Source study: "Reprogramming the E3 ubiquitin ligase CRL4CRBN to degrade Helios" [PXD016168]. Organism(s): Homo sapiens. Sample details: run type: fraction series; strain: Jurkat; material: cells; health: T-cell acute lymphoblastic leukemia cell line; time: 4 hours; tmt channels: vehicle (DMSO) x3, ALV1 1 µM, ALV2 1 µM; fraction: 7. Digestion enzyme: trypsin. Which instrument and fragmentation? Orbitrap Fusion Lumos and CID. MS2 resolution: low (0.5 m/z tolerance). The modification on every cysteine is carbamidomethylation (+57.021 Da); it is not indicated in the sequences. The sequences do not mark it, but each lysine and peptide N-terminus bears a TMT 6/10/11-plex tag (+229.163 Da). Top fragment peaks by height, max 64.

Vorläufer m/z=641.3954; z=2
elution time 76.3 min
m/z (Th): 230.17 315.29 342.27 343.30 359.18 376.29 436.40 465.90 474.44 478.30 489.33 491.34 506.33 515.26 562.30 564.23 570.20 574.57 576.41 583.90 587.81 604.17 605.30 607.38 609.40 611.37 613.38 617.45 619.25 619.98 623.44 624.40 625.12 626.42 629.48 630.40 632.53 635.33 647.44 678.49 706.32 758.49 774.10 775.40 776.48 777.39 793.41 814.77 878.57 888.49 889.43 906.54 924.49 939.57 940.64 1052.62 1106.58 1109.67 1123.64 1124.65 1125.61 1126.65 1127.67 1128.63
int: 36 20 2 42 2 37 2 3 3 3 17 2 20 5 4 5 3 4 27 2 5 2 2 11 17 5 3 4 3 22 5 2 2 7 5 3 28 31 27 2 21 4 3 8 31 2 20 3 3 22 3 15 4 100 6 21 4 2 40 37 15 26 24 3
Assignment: IYEASIK (99%)
PTMs: only the fixed ones | Elemental formula: C54[13C]8H102N10[15N]2O16 | Monoisotopic mass: 1280.7746 Da | Mass error: +1.3 ppm | Bonds covered: 6 of 6 | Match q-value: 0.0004 | Source protein: AT-rich interactive domain-containing protein 4A (ARID4A, P29374) | Location: 591-597 | Precursor neutral mass: 1280.776 Da | Residues whose order the peaks leave open: none
Annotated peaks: 315.29 a1, 343.30 b1, 359.18 y1-NH3, 376.29 y1, 478.30 a2, 489.33 y2, 506.33 b2, 576.41 y3, 607.38 a3, 617.45 b3-H2O, 629.48 y4-H2O, 632.53 precursor-H2O++, 635.33 b3, 647.44 y4, 706.32 b4, 758.49 y5-H2O, 775.40 b5-H2O, 776.48 y5, 777.39 y5 13C, 793.41 b5, 878.57 a6, 888.49 b6-H2O, 889.43 b6-H2O 13C, 906.54 b6, 939.57 y6, 940.64 y6 13C